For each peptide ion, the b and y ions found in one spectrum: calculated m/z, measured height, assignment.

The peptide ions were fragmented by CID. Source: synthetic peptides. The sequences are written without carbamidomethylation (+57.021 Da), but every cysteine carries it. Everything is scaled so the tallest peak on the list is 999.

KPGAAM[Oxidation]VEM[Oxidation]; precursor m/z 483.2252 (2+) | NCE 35
mz = 166.053 | abundance = 350 | label = y1
mz = 213.129 | abundance = 60 | label = b5++
mz = 226.155 | abundance = 100 | label = b2
mz = 295.096 | abundance = 140 | label = y2
mz = 336.181 | abundance = 20 | label = b7++
mz = 354.214 | abundance = 130 | label = b4
mz = 394.164 | abundance = 90 | label = y3
mz = 400.702 | abundance = 80 | label = b8++
mz = 425.251 | abundance = 80 | label = b5
mz = 541.200 | abundance = 40 | label = y4
mz = 572.286 | abundance = 140 | label = b6
mz = 612.237 | abundance = 90 | label = y5
mz = 671.354 | abundance = 470 | label = b7
mz = 740.295 | abundance = 80 | label = y7
mz = 800.397 | abundance = 999 | label = b8
mz = 837.348 | abundance = 10 | label = y8

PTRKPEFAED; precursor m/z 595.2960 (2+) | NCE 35
mz = 199.108 | abundance = 20 | label = b2
mz = 263.087 | abundance = 20 | label = y2
mz = 355.209 | abundance = 70 | label = b3
mz = 428.737 | abundance = 130 | label = b7++
mz = 464.256 | abundance = 280 | label = b8++
mz = 481.193 | abundance = 50 | label = y4
mz = 483.304 | abundance = 130 | label = b4
mz = 496.246 | abundance = 40 | label = y8++
mz = 528.777 | abundance = 999 | label = b9++
mz = 546.770 | abundance = 170 | label = y9++
mz = 580.357 | abundance = 20 | label = b5
mz = 707.288 | abundance = 110 | label = y6
mz = 709.399 | abundance = 150 | label = b6
mz = 835.383 | abundance = 40 | label = y7
mz = 856.468 | abundance = 100 | label = b7
mz = 927.505 | abundance = 110 | label = b8
mz = 991.484 | abundance = 20 | label = y8
mz = 1092.532 | abundance = 30 | label = y9

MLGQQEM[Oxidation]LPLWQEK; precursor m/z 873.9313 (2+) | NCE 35
mz = 276.155 | abundance = 20 | label = y2
mz = 404.214 | abundance = 100 | label = y3
mz = 430.212 | abundance = 20 | label = b4
mz = 530.778 | abundance = 10 | label = y8++
mz = 558.270 | abundance = 30 | label = b5
mz = 590.293 | abundance = 160 | label = y4
mz = 659.329 | abundance = 40 | label = y10++
mz = 687.313 | abundance = 40 | label = b6
mz = 703.377 | abundance = 70 | label = y5
mz = 723.358 | abundance = 20 | label = y11++
mz = 751.869 | abundance = 110 | label = y12++
mz = 800.430 | abundance = 999 | label = y6
mz = 808.411 | abundance = 50 | label = y13++
mz = 834.348 | abundance = 100 | label = b7
mz = 913.514 | abundance = 210 | label = y7
mz = 947.432 | abundance = 290 | label = b8
mz = 1044.485 | abundance = 70 | label = b9
mz = 1060.550 | abundance = 90 | label = y8
mz = 1157.569 | abundance = 110 | label = b10
mz = 1189.592 | abundance = 110 | label = y9
mz = 1317.651 | abundance = 60 | label = y10
mz = 1343.649 | abundance = 150 | label = b11
mz = 1471.707 | abundance = 60 | label = b12
mz = 1502.731 | abundance = 30 | label = y12
mz = 1600.750 | abundance = 40 | label = b13

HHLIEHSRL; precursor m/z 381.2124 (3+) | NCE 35
mz = 132.102 | abundance = 30 | label = y1
mz = 138.066 | abundance = 40 | label = b2++
mz = 251.150 | abundance = 110 | label = b4++
mz = 256.651 | abundance = 400 | label = y4++
mz = 275.125 | abundance = 160 | label = b2
mz = 288.203 | abundance = 30 | label = y2
mz = 315.672 | abundance = 300 | label = b5++
mz = 321.172 | abundance = 90 | label = y5++
mz = 375.235 | abundance = 999 | label = y3
mz = 384.201 | abundance = 20 | label = b6++
mz = 388.209 | abundance = 100 | label = b3
mz = 427.717 | abundance = 30 | label = b7++
mz = 434.256 | abundance = 320 | label = y7++
mz = 501.293 | abundance = 160 | label = b4
mz = 502.785 | abundance = 959 | label = y8++
mz = 505.768 | abundance = 310 | label = b8++
mz = 512.294 | abundance = 320 | label = y4
mz = 630.336 | abundance = 140 | label = b5
mz = 641.337 | abundance = 170 | label = y5
mz = 754.421 | abundance = 90 | label = y6

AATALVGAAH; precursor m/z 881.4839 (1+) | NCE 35
mz = 298.151 | abundance = 65 | label = y3
mz = 355.172 | abundance = 500 | label = y4
mz = 428.250 | abundance = 152 | label = b5
mz = 454.241 | abundance = 304 | label = y5
mz = 527.319 | abundance = 195 | label = b6
mz = 567.325 | abundance = 239 | label = y6
mz = 584.340 | abundance = 304 | label = b7
mz = 638.362 | abundance = 217 | label = y7
mz = 655.377 | abundance = 999 | label = b8
mz = 726.414 | abundance = 956 | label = b9
mz = 739.410 | abundance = 195 | label = y8
mz = 810.447 | abundance = 43 | label = y9